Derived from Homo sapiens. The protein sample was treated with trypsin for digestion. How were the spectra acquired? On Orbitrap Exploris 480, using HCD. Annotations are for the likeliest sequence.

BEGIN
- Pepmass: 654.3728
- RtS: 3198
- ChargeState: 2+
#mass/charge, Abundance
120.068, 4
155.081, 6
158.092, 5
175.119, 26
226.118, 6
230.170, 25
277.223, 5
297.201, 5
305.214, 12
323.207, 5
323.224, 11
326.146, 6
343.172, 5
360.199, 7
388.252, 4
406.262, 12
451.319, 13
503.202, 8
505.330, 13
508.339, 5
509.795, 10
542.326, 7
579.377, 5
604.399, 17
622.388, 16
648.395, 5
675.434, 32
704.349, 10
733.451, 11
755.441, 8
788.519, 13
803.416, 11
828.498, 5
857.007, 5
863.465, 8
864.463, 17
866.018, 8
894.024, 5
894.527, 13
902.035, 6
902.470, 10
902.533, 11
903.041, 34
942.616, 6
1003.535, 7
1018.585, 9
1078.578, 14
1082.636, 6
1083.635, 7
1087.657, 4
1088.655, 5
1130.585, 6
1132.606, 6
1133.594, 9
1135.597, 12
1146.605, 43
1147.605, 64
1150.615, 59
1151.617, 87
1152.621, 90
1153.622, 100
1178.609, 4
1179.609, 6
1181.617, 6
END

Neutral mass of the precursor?
The calculation (m/z − 1.00728) × 2 returns 1306.731 Da.

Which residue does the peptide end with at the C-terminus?
The residue is arginine (R).

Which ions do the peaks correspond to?
y1-NH3 158.092
y1 175.119
tag ion 305.214
y3-NH3 343.172
y3 360.199
b1 406.262
y4-NH3 503.202
b2 505.330
b3 604.399
b4 675.434
y6 704.349
b5 788.519
y7 803.416

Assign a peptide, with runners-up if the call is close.
[TMTpro]-TVVALC[Carbamidomethyl]GQR (0.99)

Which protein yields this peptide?
CD151 antigen (CD151, P48509), residues 187 to 195.

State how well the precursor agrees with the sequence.
The calculated m/z comes out at 654.3749, for an error of -3.2 ppm.